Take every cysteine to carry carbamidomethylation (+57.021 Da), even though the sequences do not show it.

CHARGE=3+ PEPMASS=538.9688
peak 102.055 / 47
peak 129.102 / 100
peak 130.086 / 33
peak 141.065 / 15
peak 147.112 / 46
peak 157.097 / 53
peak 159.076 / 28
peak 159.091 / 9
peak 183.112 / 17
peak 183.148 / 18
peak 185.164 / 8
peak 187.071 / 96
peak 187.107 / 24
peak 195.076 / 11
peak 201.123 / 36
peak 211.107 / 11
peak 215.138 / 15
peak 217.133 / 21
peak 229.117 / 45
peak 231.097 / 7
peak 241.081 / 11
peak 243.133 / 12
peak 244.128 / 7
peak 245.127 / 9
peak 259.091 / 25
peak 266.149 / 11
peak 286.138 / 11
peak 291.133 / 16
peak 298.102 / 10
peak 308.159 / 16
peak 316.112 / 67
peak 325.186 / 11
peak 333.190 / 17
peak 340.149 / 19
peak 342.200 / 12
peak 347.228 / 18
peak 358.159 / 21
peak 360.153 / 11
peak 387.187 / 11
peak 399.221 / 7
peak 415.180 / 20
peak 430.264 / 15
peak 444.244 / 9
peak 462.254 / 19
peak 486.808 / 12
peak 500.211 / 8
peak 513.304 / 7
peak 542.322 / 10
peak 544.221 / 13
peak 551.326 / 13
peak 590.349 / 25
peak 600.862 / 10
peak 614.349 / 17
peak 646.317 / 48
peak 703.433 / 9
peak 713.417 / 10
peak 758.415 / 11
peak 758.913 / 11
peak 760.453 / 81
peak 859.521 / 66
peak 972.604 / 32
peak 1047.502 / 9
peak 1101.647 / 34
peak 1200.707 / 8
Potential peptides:
* VGEEVEIVGIKDTVK (secure)
Modifications: none | Elemental formula: C71H123N17O25 | Theoretical neutral mass: 1613.8876 Da | Error: -1.9 ppm | Share of listed intensity explained: 79% | Backbone bonds with an ion: 13 of 14 | Order not fixed by the main ion series: T13-V14
Fragment annotation: 129.102 -> a2, 187.071 -> int. GE, 760.453 -> y7, 316.112 -> int. GEE, 859.521 -> y8, 157.097 -> b2, 102.055 -> immonium E, 147.112 -> y1, 229.117 -> int. EV, 201.123 -> int. TV, 1101.647 -> y10, 130.086 -> y1-NH3, 972.604 -> y9, 159.076 -> int. GE-CO, 590.349 -> y5, 259.091 -> int. EE, 358.159 -> int. EEV, 415.180 -> b4, 462.254 -> y4, 340.149 -> int. EEV-H2O, 347.228 -> y3, 183.112 -> int. TV-H2O, 215.138 -> int. EI-CO, 430.264 -> y8 2+, 551.326 -> y10 2+, 486.808 -> y9 2+, 243.133 -> int. EI, 342.200 -> int. VEI, 241.081 -> int. EE-H2O, 758.913 -> y14 2+ 13C, 211.107 -> int. EV-H2O, 286.138 -> b3, 387.187 -> a4, 758.415 -> y14 2+, 298.102 -> int. GEE-H2O, 542.322 -> y10-H2O 2+, 600.862 -> y11 2+, 444.244 -> y4-H2O, 703.433 -> y6, 1200.707 -> y11, 244.128 -> int. KD, 231.097 -> int. EE-CO, 399.221 -> int. EIVG

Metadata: Protein digestion was performed with trypsin. Fragmentation: HCD; instrument: Q Exactive HF.